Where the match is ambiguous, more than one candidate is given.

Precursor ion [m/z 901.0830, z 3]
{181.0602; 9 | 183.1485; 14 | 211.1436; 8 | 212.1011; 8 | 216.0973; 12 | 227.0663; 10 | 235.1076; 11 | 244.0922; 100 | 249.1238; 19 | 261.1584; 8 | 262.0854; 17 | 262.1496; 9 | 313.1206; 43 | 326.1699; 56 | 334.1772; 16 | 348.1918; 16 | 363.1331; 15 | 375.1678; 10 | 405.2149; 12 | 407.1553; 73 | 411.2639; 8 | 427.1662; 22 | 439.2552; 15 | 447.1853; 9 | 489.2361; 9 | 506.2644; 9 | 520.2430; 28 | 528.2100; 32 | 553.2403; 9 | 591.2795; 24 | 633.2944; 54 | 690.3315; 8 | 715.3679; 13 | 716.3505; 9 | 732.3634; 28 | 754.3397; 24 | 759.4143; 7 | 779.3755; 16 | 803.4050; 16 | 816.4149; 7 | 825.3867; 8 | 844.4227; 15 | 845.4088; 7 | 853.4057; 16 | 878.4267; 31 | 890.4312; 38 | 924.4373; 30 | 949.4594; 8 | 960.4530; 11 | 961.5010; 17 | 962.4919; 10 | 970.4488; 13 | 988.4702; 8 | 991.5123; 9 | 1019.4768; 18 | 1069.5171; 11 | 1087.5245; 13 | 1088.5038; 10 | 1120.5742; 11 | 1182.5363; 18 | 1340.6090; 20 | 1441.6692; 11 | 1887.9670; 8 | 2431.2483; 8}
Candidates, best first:
1) DQYIAYVAYPLDLFEEGSVTNM(+15.99)F, very high
Mods: oxidation on M22
Formula: C125H177N25O40S
Theoretical neutral mass: 2700.2305 Da
Mass error: -1.2 ppm
Share of listed intensity explained: 50%
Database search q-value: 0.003
Neutral mass: 2700.227 Da
Specificity: one end was not made by the enzyme
Order not fixed by the main ion series: D1-Q2, Y9-V19, M22-F23
Assigned peaks: 216.0973 a2, 227.0663 b2-NH3, 244.0922 b2, 249.1238 y2-CH4SO, 313.1206 y2, 326.1699 internal PLD, 334.1772 internal AYV, 348.1918 internal YIA, 363.1331 internal TNM(+15.99), 405.2149 internal QYI, 407.1553 b3, 427.1662 y3, 439.2552 internal PLDL, 489.2361 internal YPLD, 520.2430 b4, 528.2100 y4, 591.2795 b5, 715.3679 internal PLDLFE, 754.3397 b6, 853.4057 b7, 924.4373 b8

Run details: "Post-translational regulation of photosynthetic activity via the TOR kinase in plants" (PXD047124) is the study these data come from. The sample was obtained from Nicotiana benthamiana. The sample: material: leaf; treatment: biotin labelling; time: 2 h; extract: streptavidin enrichment of biotinylated proteins. For digestion, trypsin was used. Note that the data were acquired on Q Exactive with HCD fragmentation.